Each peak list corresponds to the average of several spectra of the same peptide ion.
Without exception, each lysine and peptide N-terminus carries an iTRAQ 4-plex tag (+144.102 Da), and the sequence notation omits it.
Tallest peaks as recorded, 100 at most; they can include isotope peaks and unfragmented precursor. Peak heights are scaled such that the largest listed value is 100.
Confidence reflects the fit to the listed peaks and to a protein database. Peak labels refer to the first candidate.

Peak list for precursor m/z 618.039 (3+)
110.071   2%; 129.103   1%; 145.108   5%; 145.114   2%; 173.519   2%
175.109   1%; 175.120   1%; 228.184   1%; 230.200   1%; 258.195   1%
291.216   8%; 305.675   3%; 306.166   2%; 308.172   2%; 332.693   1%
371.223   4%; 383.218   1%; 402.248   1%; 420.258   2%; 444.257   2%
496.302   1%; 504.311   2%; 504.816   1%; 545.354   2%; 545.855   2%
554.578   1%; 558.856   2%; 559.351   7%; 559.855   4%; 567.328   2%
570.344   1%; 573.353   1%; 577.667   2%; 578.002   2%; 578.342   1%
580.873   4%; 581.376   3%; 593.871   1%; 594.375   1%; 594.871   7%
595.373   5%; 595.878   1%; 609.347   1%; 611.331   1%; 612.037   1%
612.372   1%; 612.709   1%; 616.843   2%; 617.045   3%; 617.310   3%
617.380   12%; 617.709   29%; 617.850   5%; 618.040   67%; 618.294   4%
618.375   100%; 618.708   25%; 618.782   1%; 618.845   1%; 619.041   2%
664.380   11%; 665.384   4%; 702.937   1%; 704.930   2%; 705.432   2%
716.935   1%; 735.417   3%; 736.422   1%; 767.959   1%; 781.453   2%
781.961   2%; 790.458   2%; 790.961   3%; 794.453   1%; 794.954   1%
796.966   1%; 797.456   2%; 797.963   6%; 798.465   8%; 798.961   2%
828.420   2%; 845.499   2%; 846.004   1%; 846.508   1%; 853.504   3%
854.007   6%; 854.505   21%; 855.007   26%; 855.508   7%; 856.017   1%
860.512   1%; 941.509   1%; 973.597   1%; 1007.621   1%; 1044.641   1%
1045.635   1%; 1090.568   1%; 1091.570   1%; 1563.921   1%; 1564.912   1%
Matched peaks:
  145.108 whole tag
  230.200 a1
  258.195 b1
  291.216 y1
  332.693 y4++
  402.248 y2-H2O
  420.258 y2
  444.257 b3
  504.311 y6++
  504.816 y6++ isotope
  559.351 b6++
  559.855 b6++ isotope
  567.328 y3
  570.344 EKAP internal
  594.871 b7++
  595.373 b7++ isotope
  595.878 b7++ 2nd isotope
  612.037 precursor-H2O+++
  612.372 precursor-H2O+++ isotope
  612.709 precursor-H2O+++ 2nd isotope
  618.040 precursor+++
  618.375 precursor+++ isotope
  618.708 precursor+++ 2nd isotope
  619.041 precursor+++ 3rd isotope
  664.380 y4
  665.384 y4 isotope
  704.930 y8++
  705.432 y8++ isotope
  716.935 b9++
  735.417 y5
  736.422 y5 isotope
  781.453 b10++
  781.961 b10++ isotope
  797.963 y10++
  798.465 y10++ isotope
  798.961 y10++ 2nd isotope
  845.499 b5
  846.508 b5 isotope
  1007.621 y6
Best candidate: LGEKEKAPFEK, probability 99%
Modifications: only the fixed ones
Molecular formula: C74[13C]12H142N18[15N]4O22
Monoisotopic mass: 1851.0953 Da
Explained intensity: 61%
Residues the ladder does not order: G2-E3, K4-E5

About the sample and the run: The sample comes from Plasmodium falciparum. MS2 fragmentation method: HCD.